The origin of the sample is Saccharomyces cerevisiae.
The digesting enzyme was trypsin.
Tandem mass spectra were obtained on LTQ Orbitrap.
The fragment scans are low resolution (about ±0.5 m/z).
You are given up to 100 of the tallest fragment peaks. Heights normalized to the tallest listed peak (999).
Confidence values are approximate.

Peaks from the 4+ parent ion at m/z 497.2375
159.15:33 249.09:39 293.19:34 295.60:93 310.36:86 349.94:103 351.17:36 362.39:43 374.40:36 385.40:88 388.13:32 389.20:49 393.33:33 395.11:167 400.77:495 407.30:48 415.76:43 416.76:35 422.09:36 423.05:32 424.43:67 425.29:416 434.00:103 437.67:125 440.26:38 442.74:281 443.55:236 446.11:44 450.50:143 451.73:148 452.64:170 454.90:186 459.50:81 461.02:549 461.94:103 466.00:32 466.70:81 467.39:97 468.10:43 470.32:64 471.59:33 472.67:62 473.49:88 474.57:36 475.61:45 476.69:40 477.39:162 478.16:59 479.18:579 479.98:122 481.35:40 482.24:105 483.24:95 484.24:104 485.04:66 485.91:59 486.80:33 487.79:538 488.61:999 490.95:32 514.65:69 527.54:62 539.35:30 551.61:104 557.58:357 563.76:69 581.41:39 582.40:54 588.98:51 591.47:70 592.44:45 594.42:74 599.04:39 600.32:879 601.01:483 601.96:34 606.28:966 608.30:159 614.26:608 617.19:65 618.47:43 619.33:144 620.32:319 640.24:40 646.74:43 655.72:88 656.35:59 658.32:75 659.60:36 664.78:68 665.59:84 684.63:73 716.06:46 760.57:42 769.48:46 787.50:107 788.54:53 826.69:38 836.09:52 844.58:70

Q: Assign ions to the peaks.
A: 393.33: y3 +MDK, 619.33: y5 +PE, 310.36: y5(2+), 600.32: y9(2+), 400.77: y9(3+), 606.28: y14(3+), 787.50: b7, 620.32: b10(2+) +WEH, 614.26: b15(3+), 557.58: b5 or y13-H2O(3+), 159.15: imm. W, 788.54: b7 isotope

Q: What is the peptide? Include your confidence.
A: {"GIKEETEWEHKPEMDK": 0.99}

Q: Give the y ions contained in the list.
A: y3, y5, y9 and y14.

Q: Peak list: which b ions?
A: b7, b10 and b15.